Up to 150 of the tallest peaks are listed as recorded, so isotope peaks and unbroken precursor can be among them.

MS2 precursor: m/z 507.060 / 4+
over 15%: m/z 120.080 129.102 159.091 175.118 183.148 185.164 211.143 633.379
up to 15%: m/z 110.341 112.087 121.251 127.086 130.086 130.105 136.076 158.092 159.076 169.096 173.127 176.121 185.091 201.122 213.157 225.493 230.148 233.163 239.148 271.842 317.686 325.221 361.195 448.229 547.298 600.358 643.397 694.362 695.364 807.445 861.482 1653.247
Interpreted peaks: {"175.118": "y1", "361.195": "y2", "448.229": "y3", "547.298": "y4", "694.362": "y5", "807.445": "y6", "158.092": "y1-NH3", "211.143": "b2-NH3", "112.087": "imm R-NH3", "120.080": "imm F", "159.091": "imm W", "176.121": "y1 iso1"}
Peptide matches:
1. KVLPLRLQNRLFVSWR (prob. 0.90)
Molecular formula: C95H157N29O20 | Calculated mass: 2024.2160 Da | Matched intensity: 32% | Measured neutral mass: 2024.211 Da | Residues whose order the peaks leave open: K1-R10

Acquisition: Taxonomy: Homo sapiens. Proteins were digested with trypsin. Note that fragmentation was by HCD.